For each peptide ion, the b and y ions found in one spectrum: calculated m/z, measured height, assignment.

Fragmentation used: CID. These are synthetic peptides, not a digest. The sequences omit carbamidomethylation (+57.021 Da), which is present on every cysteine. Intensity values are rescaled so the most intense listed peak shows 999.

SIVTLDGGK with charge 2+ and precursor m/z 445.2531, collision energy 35
201.123 290 b2
261.156 10 y3
300.192 100 b3
345.195 60 y7++
376.183 30 y4
401.239 40 b4
489.267 50 y5
514.324 10 b5
590.314 250 y6
629.350 30 b6
686.372 70 b7
689.383 999 y7

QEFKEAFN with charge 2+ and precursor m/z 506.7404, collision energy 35
258.108 285 b2
280.129 856 y2
351.166 285 y3
378.190 571 y6++
405.177 285 b3
440.714 999 b7++
442.711 285 y7++
480.209 856 y4
608.304 856 y5
733.352 143 b6
755.372 999 y6
880.420 714 b7

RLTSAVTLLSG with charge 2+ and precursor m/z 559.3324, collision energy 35
163.071 10 y2
276.155 40 y3
389.239 20 y4
421.758 220 b8++
478.300 929 b9++
490.287 90 y5
521.816 999 b10++
529.309 20 b5
628.378 80 b6
729.425 50 b7
842.509 210 b8
955.594 130 b9